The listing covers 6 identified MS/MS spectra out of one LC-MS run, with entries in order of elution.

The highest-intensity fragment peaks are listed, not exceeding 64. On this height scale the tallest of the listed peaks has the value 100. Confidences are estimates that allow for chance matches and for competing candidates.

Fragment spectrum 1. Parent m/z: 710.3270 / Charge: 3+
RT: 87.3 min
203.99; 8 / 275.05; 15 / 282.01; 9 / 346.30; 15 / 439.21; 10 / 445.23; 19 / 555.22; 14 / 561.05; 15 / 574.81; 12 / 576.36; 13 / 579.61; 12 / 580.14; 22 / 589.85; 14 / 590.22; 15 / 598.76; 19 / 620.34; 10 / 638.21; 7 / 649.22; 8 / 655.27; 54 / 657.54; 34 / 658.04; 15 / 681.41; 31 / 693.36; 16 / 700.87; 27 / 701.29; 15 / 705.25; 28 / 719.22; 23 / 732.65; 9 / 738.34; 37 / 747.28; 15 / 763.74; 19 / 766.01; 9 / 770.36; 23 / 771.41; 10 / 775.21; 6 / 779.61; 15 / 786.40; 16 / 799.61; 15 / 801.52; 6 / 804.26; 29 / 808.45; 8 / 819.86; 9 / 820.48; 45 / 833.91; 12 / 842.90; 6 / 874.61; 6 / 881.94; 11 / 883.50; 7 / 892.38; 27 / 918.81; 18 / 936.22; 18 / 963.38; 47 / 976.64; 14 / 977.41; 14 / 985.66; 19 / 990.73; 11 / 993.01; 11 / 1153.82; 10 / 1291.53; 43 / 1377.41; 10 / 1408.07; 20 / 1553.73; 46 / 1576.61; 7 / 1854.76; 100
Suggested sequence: GTNPGYKEEYGLDEMVAAGK
Probability: 0.99
Other contenders: -
Elemental formula: C92H141N23O33S
Precursor error: -9.0 ppm
Order not shown by the fragments: G1-T2, N3-Y6, K7-G11, G19-K20
Peaks accounted for: 1854.76 b17; 655.27 b12++; 963.38 b18++; 1553.73 b14; 820.48 y8; 1291.53 b12-H2O; 657.54 y18+++; 705.25 y7; 892.38 b16++; 770.36 y14++; 598.76 b11++; 445.23 y5; 918.81 b17-H2O++; 590.22 b6; 701.29 b7-NH3; 275.05 y3; 346.30 y4; 589.85 b11-H2O++; 576.36 y6; 833.91 b15-H2O++; 203.99 y2; 883.50 b16-H2O++

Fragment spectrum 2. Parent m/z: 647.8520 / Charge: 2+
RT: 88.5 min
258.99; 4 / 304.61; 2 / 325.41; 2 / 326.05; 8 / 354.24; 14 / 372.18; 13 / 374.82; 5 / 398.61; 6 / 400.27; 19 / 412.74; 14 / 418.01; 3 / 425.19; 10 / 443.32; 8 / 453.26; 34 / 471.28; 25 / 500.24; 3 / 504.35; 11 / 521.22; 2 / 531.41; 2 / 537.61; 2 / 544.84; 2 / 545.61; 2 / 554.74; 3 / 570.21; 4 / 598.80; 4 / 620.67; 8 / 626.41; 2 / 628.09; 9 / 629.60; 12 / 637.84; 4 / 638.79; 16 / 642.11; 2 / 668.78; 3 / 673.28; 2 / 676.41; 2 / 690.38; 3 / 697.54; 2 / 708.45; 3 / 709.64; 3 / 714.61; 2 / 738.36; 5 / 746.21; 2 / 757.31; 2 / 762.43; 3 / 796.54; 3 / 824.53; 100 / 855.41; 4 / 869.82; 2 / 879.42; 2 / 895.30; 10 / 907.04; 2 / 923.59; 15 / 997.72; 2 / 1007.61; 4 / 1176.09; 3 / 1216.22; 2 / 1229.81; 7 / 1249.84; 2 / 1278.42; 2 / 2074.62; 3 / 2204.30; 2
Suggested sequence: EEIVPVEVPQR
Probability: 0.99
Other contenders: -
Elemental formula: C57H95N15O19
Precursor error: -2.6 ppm
Order not shown by the fragments: P5-E7, P9-R11
Peaks accounted for: 824.53 y7; 453.26 b4-H2O; 471.28 b4; 400.27 y3; 638.79 p-H2O++; 923.59 y8; 354.24 b3-H2O; 412.74 y7++; 372.18 b3; 895.30 b8; 443.32 a4; 258.99 b2; 796.54 b7

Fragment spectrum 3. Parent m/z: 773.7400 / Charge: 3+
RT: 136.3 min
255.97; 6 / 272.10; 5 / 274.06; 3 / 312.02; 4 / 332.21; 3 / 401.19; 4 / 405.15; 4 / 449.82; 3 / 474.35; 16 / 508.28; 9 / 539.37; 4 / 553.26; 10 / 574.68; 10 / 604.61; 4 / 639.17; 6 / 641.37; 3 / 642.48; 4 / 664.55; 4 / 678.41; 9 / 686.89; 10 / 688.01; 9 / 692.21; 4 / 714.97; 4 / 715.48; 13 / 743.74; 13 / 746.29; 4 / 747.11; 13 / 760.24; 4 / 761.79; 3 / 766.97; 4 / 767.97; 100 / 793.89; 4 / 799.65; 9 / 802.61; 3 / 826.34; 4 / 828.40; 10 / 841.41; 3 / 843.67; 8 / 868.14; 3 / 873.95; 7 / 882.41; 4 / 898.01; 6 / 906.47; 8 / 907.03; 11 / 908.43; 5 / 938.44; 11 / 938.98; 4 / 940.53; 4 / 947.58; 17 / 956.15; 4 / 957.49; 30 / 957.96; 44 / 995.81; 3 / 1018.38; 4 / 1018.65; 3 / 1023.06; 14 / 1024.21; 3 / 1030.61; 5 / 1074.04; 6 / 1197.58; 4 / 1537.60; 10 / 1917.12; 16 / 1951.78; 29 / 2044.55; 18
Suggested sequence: GATTILFEGKPVGTPDAGVFWR
Probability: 0.90
Other contenders: -
Elemental formula: C108H163N27O30
Precursor error: -3.3 ppm
Order not shown by the fragments: G1-I5, L6-E8, P11-V12, G13-T14, P15-A17, G18-V19, F20-R22
Peaks accounted for: 767.97 p-H2O+++; 947.58 y8; 474.35 y8++; 743.74 y14++; 715.48 y13++; 938.44 y17++; 686.89 b14++; 553.26 y10++; 828.40 b17++; 508.28 y3; 799.65 y15-H2O++; 906.47 b19++; 1030.61 y9-H2O; 1197.58 b12-NH3; 642.48 y12-H2O++; 664.55 y5; 1018.38 b10

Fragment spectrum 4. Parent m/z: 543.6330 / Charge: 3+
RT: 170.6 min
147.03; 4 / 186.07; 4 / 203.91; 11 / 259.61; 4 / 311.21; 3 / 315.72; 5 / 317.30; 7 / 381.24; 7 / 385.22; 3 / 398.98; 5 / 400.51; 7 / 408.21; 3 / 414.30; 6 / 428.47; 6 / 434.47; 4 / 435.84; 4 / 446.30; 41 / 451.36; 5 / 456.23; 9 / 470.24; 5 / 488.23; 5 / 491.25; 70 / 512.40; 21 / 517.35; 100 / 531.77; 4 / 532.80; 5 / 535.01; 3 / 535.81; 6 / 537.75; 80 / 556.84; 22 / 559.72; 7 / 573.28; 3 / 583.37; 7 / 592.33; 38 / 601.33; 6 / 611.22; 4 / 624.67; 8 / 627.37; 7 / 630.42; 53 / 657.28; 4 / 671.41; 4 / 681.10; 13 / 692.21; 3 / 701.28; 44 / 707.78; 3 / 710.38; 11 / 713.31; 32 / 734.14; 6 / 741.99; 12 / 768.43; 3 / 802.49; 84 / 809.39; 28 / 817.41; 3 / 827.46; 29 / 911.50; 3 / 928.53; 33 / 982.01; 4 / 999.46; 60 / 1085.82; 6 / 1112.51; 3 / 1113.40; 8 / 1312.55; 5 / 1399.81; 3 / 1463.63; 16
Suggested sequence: GPILMDTVTALAELGK
Probability: 0.99
Other contenders: -
Elemental formula: C72H125N17O23S
Precursor error: -5.1 ppm
Order not shown by the fragments: G1-I3
Peaks accounted for: 517.35 y5; 802.49 y8; 537.75 p-H2O+++; 491.25 b10-H2O++; 999.46 b10; 630.42 y6; 701.28 y7; 446.30 y4; 592.33 b12++; 928.53 b9; 713.31 b14++; 827.46 b8; 809.39 b8-H2O; 556.84 b11++; 512.40 b5; 681.10 y13++; 741.99 b15++; 710.38 b7-H2O; 456.23 b9-H2O++ or b9-NH3++; 624.67 y12++; 381.24 b4; 317.30 y3; 583.37 b12-H2O++; 627.37 b6; 414.30 b8++; 451.36 y9++; 315.72 y6++; 147.03 y1; 186.07 y2-H2O; 1112.51 b11

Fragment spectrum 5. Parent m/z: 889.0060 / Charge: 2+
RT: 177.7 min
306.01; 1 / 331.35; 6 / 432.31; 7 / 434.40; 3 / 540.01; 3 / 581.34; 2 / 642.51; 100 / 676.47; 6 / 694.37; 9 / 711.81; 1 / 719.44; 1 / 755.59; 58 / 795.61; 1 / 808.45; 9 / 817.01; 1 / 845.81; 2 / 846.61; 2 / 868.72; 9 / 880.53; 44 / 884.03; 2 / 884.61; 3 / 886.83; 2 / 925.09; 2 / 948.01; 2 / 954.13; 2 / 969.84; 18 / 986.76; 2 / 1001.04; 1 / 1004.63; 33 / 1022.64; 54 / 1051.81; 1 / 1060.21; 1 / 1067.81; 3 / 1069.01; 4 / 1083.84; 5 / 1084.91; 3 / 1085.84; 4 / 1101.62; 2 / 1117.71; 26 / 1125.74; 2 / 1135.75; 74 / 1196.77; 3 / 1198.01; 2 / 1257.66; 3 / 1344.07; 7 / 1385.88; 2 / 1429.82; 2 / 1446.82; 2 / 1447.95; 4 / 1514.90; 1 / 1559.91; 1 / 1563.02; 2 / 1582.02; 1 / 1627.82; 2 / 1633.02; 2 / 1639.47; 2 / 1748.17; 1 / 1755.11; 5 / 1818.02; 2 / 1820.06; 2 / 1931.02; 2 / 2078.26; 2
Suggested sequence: SAQFFINTLIPLTLAK
Probability: 0.99
Other contenders: -
Elemental formula: C85H137N19O22
Precursor error: -11.9 ppm
Order not shown by the fragments: S1-F4, P11-L12, L14-K16
Peaks accounted for: 642.51 y6; 1135.75 b10; 755.59 y7; 1022.64 b9; 1004.63 b9-H2O; 1117.71 b10-H2O; 969.84 y9; 868.72 y8; 694.37 b6; 808.45 b7; 1344.07 y12; 432.31 y4; 331.35 y3; 676.47 b6-H2O; 1083.84 y10; 1084.91 y10 iso1; 434.40 b4; 1196.77 y11; 1429.82 b13-NH3; 581.34 b5

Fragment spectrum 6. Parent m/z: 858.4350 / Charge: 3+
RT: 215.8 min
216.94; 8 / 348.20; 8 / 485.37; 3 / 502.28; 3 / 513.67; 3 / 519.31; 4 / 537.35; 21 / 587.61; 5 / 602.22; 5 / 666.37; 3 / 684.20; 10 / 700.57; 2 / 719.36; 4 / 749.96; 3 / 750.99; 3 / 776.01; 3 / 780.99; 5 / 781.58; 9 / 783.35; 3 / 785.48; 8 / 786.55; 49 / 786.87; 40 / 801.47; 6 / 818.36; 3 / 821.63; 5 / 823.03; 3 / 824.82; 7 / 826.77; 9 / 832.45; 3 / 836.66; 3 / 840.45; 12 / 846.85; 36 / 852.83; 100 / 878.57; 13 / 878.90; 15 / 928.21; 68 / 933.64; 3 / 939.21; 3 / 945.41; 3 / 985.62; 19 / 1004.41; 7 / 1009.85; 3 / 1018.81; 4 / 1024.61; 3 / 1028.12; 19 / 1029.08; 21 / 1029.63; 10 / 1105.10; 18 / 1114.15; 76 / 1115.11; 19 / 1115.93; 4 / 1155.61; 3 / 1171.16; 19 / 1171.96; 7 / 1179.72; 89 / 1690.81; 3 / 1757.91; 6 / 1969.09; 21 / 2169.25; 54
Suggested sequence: TDMGNSLVWAFVLDQIMDKFDK
Probability: 0.99
Other contenders: -
Elemental formula: C116H177N27O35S2
Precursor error: +19.0 ppm
Order not shown by the fragments: S6-L7, F11-D14, Q15-I16, M17-D18, K19-K22
Peaks accounted for: 852.83 p-H2O+++; 928.21 y15++; 2169.25 y18; 786.55 y20+++; 537.35 y4; 1028.12 y17++; 878.90 y14++; 216.94 b2; 785.48 y13++; 348.20 b3; 1004.41 b9; 824.82 y21+++; 801.47 b8-NH3; 719.36 b7; 783.35 y6; 1024.61 y8; 818.36 b8; 749.96 y12++; 502.28 b5-NH3

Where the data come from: Taxon: Desulfonema magnum str. Montpellier. The study asks how the sulfate-reducing Desulfobacteraceae family achieves its broad substrate range, using proteogenomics of six representative species grown on many substrates. This dataset holds shotgun proteomes of Desulfonema magnum cells grown with different single organic substrates (aliphatic acids and aromatic compounds), one run per substrate here. Recorded for this sample: material: cells; medium: butyrate; extract: whole-cell lysate, in-solution tryptic digest (shotgun). Digested with trypsin. Acquisition instrument: Bruker Daltonics amaZon series. Fragments were measured at unit resolution, so match them within 0.5 m/z.